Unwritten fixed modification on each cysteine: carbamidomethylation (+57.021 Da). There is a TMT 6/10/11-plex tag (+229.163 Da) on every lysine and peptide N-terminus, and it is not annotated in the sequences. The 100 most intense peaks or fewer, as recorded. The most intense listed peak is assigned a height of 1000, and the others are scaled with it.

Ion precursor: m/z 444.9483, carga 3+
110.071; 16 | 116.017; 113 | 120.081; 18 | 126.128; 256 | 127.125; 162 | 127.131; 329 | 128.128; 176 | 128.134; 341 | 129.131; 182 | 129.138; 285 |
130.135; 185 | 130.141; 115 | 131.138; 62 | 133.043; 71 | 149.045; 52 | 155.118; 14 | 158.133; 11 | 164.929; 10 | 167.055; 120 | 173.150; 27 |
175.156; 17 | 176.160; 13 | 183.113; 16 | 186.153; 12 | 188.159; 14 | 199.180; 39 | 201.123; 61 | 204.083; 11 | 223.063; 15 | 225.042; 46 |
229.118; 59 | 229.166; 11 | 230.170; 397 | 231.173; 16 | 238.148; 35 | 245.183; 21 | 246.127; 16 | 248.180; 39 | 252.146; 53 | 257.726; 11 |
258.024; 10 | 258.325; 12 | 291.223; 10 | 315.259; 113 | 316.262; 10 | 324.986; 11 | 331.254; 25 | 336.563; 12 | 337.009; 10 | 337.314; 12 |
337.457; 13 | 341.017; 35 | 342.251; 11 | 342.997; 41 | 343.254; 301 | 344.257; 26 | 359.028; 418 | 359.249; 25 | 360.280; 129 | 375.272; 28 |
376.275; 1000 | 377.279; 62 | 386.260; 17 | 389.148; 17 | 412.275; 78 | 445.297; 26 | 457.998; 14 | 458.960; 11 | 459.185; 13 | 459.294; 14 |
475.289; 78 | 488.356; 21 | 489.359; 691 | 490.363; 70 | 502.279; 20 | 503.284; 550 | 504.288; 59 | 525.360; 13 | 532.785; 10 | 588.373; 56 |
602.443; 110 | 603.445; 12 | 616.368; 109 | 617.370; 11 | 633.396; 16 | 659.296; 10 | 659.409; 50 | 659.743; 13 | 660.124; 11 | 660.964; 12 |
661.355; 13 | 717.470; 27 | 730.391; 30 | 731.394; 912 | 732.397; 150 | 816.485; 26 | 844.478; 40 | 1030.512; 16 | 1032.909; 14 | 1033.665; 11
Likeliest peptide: LCLDLLK
Certainty: moderate
Alternative assignments: ICLDILK (very weak)
Neutral mass: 1331.823 Da
Marked peaks, assuming the first: 376.275 (y1), 489.359 (y2), 245.183 (y2^2), 602.443 (y3), 717.470 (y4), 343.254 (b1), 503.284 (b2), 616.368 (b3), 731.394 (b4), 844.478 (b5), 359.249 (y1-17), 315.259 (a1), 475.289 (a2), 588.373 (a3), 816.485 (a5), 201.123 (int LD-28), 229.118 (int LD), 389.148 (int CLD), 133.043 (imm(C(cam))), 230.170 (tag ion), 126.128 (tag reporter), 127.125 (tag reporter), 127.131 (tag reporter), 128.128 (tag reporter), 128.134 (tag reporter), 129.131 (tag reporter), 129.138 (tag reporter), 130.135 (tag reporter), 130.141 (tag reporter), 131.138 (tag reporter), 231.173 (tag ion iso1), 316.262 (a1 iso1), 344.257 (b1 iso1), 377.279 (y1 iso1), 490.363 (y2 iso1), 504.288 (b2 iso1), 603.445 (y3 iso1), 617.370 (b3 iso1), 732.397 (b4 iso1)

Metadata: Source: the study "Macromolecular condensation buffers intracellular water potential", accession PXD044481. Organism: Mus musculus. Conditions of this sample: material: primary lung fibroblasts; tmt channels: control, hypoosmotic, hyperosmotic, low temperature, high temperature (duplicates) mixed in one run. The protease here was trypsin. Instrument used: Q Exactive. Fragmentation used: HCD.